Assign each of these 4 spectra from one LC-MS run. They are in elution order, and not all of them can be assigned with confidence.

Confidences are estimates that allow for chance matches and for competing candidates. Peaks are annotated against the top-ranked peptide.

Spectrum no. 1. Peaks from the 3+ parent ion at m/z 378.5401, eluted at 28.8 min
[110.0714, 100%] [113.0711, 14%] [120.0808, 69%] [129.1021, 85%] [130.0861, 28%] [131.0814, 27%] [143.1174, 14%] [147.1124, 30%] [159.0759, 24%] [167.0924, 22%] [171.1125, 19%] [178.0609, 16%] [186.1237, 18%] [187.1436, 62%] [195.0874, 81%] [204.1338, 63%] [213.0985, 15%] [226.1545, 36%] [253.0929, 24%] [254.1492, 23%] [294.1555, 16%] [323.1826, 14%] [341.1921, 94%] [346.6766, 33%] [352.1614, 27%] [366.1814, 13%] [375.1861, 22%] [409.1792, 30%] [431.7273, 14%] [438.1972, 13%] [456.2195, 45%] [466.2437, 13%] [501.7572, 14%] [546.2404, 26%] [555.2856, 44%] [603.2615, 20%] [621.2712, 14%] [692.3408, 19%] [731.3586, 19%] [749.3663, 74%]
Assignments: 110.07 imm. H, 341.19 y3, 129.10 y1-H2O, 195.09 int(GH), 749.37 y7, 204.13 y2, 456.22 y4, 555.29 y5, 346.68 y6++, 147.11 y1, 409.18 int(GHVD), 130.09 y1-NH3, 352.16 int(HVD), 131.08 int(GT-CO), 253.09 int(DH), 159.08 int(GT), 254.15 b3-H2O, 375.19 y7++, 167.09 int(GH-CO), 171.11 b2, 692.34 y6, 731.36 y7-H2O, 186.12 y2-H2O, 294.16 int(GHV), 323.18 y3-H2O, 143.12 a2, 501.76 y10-H2O++, 431.73 y8++, 366.18 y7-H2O++
ID: IGTIGHVDHGK [very high]
Calculated monoisotopic mass: 1132.5989 Da; Precursor mass error: -0.4 ppm; Measured neutral mass: 1132.598 Da

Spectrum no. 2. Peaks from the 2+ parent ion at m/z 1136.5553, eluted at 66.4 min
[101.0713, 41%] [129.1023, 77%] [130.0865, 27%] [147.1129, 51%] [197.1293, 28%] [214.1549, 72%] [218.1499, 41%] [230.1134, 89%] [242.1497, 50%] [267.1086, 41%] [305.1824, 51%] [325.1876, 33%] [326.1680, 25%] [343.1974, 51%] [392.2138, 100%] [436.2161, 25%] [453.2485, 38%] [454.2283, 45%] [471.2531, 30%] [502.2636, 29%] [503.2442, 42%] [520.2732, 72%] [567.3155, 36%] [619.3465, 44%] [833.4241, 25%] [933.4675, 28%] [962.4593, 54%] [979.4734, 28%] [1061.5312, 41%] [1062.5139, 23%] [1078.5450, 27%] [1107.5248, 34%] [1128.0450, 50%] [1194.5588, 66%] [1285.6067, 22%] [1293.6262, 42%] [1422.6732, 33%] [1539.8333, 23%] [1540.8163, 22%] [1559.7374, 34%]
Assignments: 392.21 y4, 230.11 int(TQ), 129.10 y1-H2O, 214.15 a2, 520.27 y5, 1194.56 y12, 962.46 b8-NH3, 343.20 b3, 305.18 y3, 147.11 y1, 242.15 b2, 1128.05 parent-NH3++, 454.23 b4-NH3, 619.35 y6, 503.24 y5-NH3, 1293.63 y13, 101.07 a1, 218.15 y2, 267.11 int(EH), 1061.53 b9-NH3, 453.25 b4-H2O, 567.32 b5-NH3, 1107.52 y11, 1559.74 y15, 325.19 b3-H2O, 1422.67 y14, 471.25 b4, 502.26 y5-H2O, 979.47 b8, 933.47 y9, 130.09 y1-NH3, 1078.55 b9, 833.42 b7-NH3, 326.17 b3-NH3
ID: QITQIEHEVSSSGQEVQSSAK [very high]
Calculated monoisotopic mass: 2271.0979 Da; Precursor mass error: -0.8 ppm; Source protein: Keratin, type I cytoskeletal 9 (KRT9, P35527); Organism: Homo sapiens; Measured neutral mass: 2271.096 Da

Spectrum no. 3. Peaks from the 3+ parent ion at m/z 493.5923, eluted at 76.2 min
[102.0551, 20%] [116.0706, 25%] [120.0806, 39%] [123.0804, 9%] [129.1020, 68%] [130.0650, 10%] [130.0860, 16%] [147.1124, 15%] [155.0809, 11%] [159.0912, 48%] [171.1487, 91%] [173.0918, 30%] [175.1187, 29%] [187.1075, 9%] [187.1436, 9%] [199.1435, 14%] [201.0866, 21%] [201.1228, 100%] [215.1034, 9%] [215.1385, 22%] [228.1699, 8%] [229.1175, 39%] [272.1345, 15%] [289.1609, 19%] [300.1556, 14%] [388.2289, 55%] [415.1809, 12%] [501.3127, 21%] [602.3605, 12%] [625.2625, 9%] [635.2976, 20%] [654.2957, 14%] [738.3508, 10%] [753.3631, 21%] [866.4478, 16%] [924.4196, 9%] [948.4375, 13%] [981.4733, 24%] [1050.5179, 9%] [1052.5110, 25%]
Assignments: nothing assigned
ID: no confident match
Measured neutral mass: 1477.755 Da

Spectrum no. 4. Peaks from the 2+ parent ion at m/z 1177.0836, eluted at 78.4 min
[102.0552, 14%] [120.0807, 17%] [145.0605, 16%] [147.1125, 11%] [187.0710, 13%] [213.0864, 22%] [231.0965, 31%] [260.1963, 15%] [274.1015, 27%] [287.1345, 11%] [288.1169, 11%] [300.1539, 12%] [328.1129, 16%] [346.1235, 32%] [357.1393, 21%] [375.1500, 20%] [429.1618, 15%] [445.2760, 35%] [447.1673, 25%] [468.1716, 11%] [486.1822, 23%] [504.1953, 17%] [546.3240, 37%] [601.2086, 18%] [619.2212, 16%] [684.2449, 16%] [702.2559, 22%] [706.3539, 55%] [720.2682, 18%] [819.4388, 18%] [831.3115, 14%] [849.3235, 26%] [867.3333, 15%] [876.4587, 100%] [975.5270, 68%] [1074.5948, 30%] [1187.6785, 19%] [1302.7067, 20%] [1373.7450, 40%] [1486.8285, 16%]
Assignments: 1373.75 y14, 546.32 y5, 346.12 int(TED), 231.10 int(ET), 1074.59 y11, 274.10 b3, 849.32 b8-H2O, 447.17 int(TEDT), 486.18 b5-H2O, 213.09 int(ET-H2O), 702.26 b7-H2O, 357.14 b4-H2O, 1302.71 y13, 375.15 b4, 1187.68 y12, 720.27 b7, 601.21 b6-H2O, 120.08 imm. F, 504.20 b5, 619.22 b6, 145.06 b2, 328.11 int(TED-H2O), 1486.83 y15, 867.33 b8, 102.06 y1-H2O, 187.07 int(GE), 300.15 int(IAD), 287.13 int(TGQ), 288.12 int(GET)
ID: SGETEDTFIADLAVGLSTGQIKT [high]
Calculated monoisotopic mass: 2352.1697 Da; Precursor mass error: -7.2 ppm; Measured neutral mass: 2352.153 Da

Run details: The sample was obtained from Arabidopsis thaliana. Sample details: genotype: FER-GFP transgenic; treatment: FER-GFP pull-down. Protein digestion was performed with trypsin. How were the spectra acquired? On Q Exactive Plus, using HCD.